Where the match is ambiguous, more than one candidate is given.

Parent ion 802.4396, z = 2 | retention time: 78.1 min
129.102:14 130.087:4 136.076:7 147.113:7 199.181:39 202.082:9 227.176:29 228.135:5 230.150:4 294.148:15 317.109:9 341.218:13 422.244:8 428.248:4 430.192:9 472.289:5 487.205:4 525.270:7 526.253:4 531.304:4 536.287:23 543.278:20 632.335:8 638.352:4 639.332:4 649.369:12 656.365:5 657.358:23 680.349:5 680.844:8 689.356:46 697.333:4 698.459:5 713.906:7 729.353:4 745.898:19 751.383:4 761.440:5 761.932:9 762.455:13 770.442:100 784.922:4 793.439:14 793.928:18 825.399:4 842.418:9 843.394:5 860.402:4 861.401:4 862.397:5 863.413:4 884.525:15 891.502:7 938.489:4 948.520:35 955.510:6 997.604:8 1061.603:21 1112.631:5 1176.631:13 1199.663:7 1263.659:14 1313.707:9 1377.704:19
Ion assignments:
* 129.102 = y1-H2O+
* 130.087 = y1-NH3+
* 147.113 = y1+
* 199.181 = a2+
* 202.082 = int NS
* 227.176 = b2+
* 228.135 = int LN
* 230.150 = y2-CH4SO+
* 294.148 = y2+
* 317.109 = int NSD
* 341.218 = b3+
* 422.244 = y3+
* 428.248 = b4+
* 430.192 = int LNSD
* 472.289 = y4-CH4SO+
* 525.270 = b5-H2O+
* 526.253 = b5-NH3+
* 531.304 = y9++
* 536.287 = y4+
* 543.278 = b5+
* 632.335 = y11++
* 638.352 = b6-H2O+
* 639.332 = b6-NH3+
* 649.369 = y5+
* 656.365 = b6+
* 657.358 = y12-CH4SO++
* 680.349 = y12-H2O++
* 680.844 = y12-NH3++
* 689.356 = y12++
* 698.459 = y6-CH4SO+
* 745.898 = y13++
* 762.455 = y6+
* 770.442 = p-CH4SO++
* 793.439 = p-H2O++
* 793.928 = p-NH3++
* 825.399 = b8-NH3+
* 842.418 = b8+
* 884.525 = y8-CH4SO+
* 891.502 = y7+
* 938.489 = b9-NH3+
* 948.520 = y8+
* 955.510 = b9+
* 997.604 = y9-CH4SO+
* 1061.603 = y9+
* 1112.631 = y10-CH4SO+
* 1176.631 = y10+
* 1199.663 = y11-CH4SO+
* 1263.659 = y11+
* 1313.707 = y12-CH4SO+
* 1377.704 = y12+
Plausible peptides:
  LLNSDLGELINKM[Oxidation]K (confidence 99%)
Modifications: oxidation on M13
Elemental formula: C69H122N18O23S
Monoisotopic mass: 1602.8651 Da
Matched intensity: 91%
Organism: Homo sapiens
Observed mass: 1602.865 Da

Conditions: The sample analysed here came from Homo sapiens. Experimental condition: material: cultured breast cancer cells; fraction: 01. The proteins had been digested by trypsin. Fragmentation mode: HCD.